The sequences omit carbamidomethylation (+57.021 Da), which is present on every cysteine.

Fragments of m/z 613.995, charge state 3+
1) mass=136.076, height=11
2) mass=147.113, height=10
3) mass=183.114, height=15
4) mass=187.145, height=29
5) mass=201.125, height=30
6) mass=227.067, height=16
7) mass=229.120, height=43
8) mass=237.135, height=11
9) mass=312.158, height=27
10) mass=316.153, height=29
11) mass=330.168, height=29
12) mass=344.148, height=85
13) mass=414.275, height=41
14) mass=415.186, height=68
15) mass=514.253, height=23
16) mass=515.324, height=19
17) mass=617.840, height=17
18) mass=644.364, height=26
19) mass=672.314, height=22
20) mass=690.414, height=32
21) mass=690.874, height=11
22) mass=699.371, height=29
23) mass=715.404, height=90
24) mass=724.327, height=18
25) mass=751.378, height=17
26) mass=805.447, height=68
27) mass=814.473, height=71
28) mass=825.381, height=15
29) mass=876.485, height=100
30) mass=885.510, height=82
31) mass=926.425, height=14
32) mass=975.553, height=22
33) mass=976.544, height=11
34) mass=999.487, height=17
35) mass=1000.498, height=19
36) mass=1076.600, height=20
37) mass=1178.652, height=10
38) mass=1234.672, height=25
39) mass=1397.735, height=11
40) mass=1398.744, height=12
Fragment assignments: 147.11 is y1 +K, 690.41 is y6, 805.45 is y7 +N(deam), 876.49 is y8 +A, 975.55 is y9 +V, 1076.60 is y10 +T, 1234.67 is y12 +GT, 617.84 is y12^2, 1397.74 is y13 +Y, 699.37 is y13^2, 229.12 is b2 +LD, 330.17 is b3 +T, 312.16 is b3-H2O, 201.13 is a2, 136.08 is immonium Y, 1398.74 is y13 iso1
Shortlist:
1. LDTIYGTTVAN(deam)SSQLKK (98%)
Molecular formula: C80H134N20O29; Bond coverage: 10 of 16; From protein: Large ribosomal subunit protein uL4 (rpl-4, O02056); Protein positions: 259-275; Protein's organism: Caenorhabditis elegans; Neutral mass: 1838.963 Da; Stretches of unproven order: L1-D2, G6-T7, S12-K16

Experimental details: This sample is of Caenorhabditis elegans origin. Experimental condition: material: whole body; genotype: wild type; treatment: Pseudomonas lurida MYb11; time: 12 h post L4 (young adult); medium: peptone-free medium plates. Cleaved with trypsin. Instrument: Orbitrap Fusion Lumos; fragmentation: HCD.